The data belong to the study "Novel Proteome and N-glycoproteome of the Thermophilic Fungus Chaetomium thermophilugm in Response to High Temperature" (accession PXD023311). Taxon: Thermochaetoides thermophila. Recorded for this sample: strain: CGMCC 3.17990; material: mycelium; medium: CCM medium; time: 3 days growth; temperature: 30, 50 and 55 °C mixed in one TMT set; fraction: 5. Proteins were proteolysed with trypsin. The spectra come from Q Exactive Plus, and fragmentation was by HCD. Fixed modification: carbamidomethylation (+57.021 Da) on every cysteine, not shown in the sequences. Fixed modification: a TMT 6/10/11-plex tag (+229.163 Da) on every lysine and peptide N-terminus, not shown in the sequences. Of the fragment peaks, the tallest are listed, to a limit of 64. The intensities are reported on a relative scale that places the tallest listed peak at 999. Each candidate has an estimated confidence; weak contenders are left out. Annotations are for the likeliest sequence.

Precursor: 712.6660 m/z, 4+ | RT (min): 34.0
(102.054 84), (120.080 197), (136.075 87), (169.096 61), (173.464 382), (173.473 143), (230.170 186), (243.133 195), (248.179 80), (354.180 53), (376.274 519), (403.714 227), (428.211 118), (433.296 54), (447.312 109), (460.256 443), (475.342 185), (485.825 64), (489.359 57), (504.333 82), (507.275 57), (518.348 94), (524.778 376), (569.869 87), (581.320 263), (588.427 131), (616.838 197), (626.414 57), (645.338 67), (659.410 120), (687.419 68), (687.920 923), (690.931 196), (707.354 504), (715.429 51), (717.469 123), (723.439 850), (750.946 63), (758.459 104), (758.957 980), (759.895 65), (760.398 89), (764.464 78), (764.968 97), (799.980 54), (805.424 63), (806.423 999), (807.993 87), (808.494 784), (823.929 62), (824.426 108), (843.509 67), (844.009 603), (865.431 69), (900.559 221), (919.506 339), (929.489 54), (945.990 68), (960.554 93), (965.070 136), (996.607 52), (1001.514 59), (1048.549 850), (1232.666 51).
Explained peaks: immonium E 102.05, immonium Y 136.08, whole tag 230.17, int(IE) 243.13, y1 376.27, y2 475.34, b2 507.28, y3 588.43, y7(2+) 659.41, y8(2+) 687.92, b4 707.35, y4 717.47, y9(2+) 723.44, y10(2+) 758.96, y11-17(2+) 799.98, b5 806.42, y11(2+) 808.49, y12(2+) 844.01, y13(2+) 900.56, b6 919.51, y6 960.55, y14(2+) 965.07, b7 1048.55, b9 1232.67
Suggested sequence: NYAEVIEIAVAAGKNEELVK (confident, 99%)
Modifications: only the fixed ones; Formula: C120[13C]12H218N27[15N]3O38; Monoisotopic mass: 2846.6362 Da; Precursor error: -0.5 ppm; Share of listed intensity explained: 66%; Protein's organism: Chaetomium thermophilum; Neutral mass: 2846.635 Da; Order taken from the database: N1-Y2, A3-E4, N15-E16